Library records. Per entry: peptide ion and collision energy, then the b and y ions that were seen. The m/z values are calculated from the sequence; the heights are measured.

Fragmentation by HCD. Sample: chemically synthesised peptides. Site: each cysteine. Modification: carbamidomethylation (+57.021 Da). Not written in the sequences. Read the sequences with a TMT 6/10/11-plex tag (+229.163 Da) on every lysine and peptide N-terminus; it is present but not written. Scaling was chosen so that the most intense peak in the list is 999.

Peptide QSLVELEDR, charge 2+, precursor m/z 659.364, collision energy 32
175.119 ... 999 = y1
290.146 ... 649 = y2
358.229 ... 350 = b1
419.188 ... 40 = y3
445.261 ... 200 = b2
532.273 ... 290 = y4
558.345 ... 350 = b3
657.413 ... 360 = b4
661.315 ... 80 = y5
760.384 ... 90 = y6
786.456 ... 629 = b5
873.468 ... 90 = y7
899.540 ... 210 = b6
960.500 ... 360 = y8
1028.583 ... 330 = b7
1143.609 ... 410 = b8

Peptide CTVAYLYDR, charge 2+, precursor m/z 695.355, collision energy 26
175.119 ... 999 = y1
390.201 ... 190 = b1
491.249 ... 140 = b2
566.293 ... 70 = y4
590.317 ... 150 = b3
661.354 ... 280 = b4
729.357 ... 50 = y5
800.394 ... 140 = y6
824.417 ... 440 = b5
899.462 ... 110 = y7
937.501 ... 370 = b6
1000.510 ... 280 = y8
1100.565 ... 140 = b7
1215.592 ... 799 = b8

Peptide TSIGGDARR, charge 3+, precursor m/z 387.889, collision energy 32
175.119 ... 280 = y1
201.632 ... 999 = y3^2+
259.146 ... 20 = y4^2+
316.167 ... 30 = y6^2+
331.220 ... 100 = y2
372.709 ... 30 = y7^2+
402.257 ... 40 = y3
416.225 ... 60 = y8^2+
418.250 ... 370 = b2
494.275 ... 40 = b8^2+
517.284 ... 10 = y4
531.334 ... 70 = b3
574.306 ... 20 = y5
588.355 ... 40 = b4
631.327 ... 50 = y6
645.377 ... 30 = b5
760.404 ... 420 = b6
831.443 ... 30 = y8

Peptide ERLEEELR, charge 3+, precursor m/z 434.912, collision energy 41
175.119 ... 999 = y1
258.161 ... 240 = b2^2+
288.203 ... 539 = y2
314.703 ... 20 = b3^2+
359.213 ... 280 = b1
379.224 ... 250 = b4^2+
417.246 ... 280 = y3
443.745 ... 360 = b5^2+
472.762 ... 100 = y7^2+
508.267 ... 270 = b6^2+
515.314 ... 20 = b2
546.288 ... 400 = y4
628.398 ... 20 = b3
675.331 ... 300 = y5
757.441 ... 20 = b4
788.415 ... 210 = y6
886.483 ... 40 = b5
944.516 ... 20 = y7
1015.526 ... 30 = b6

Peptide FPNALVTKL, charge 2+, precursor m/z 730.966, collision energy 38
377.239 ... 999 = b1
474.291 ... 30 = b2
489.360 ... 150 = y2
542.850 ... 30 = y8^2+
588.334 ... 70 = b3
590.407 ... 400 = y3
659.371 ... 140 = b4
665.418 ... 100 = b8^2+
689.476 ... 230 = y4
772.456 ... 160 = b5
802.560 ... 130 = y5
871.524 ... 120 = b6
873.597 ... 80 = y6
972.572 ... 50 = b7
987.640 ... 50 = y7
1084.693 ... 579 = y8

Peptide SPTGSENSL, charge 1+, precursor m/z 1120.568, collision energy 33
317.202 ... 999 = b1
333.177 ... 10 = y3
414.255 ... 20 = b2
515.303 ... 340 = b3
549.251 ... 10 = y5
572.324 ... 240 = b4
606.273 ... 30 = y6
659.356 ... 320 = b5
707.321 ... 30 = y7
788.399 ... 500 = b6
804.373 ... 949 = y8
902.442 ... 440 = b7
989.474 ... 280 = b8

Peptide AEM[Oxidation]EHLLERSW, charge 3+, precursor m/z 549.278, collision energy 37
205.097 ... 40 = y1
292.129 ... 40 = y2
301.207 ... 60 = b1
422.197 ... 230 = b5^2+
430.250 ... 250 = b2
448.230 ... 100 = y3
470.754 ... 90 = y7^2+
478.739 ... 50 = b6^2+
535.275 ... 30 = y8^2+
577.285 ... 350 = b3
599.802 ... 10 = b8^2+
690.357 ... 999 = y5
706.328 ... 280 = b4
803.441 ... 749 = y6
843.387 ... 30 = b5
940.500 ... 100 = y7
1069.555 ... 20 = b7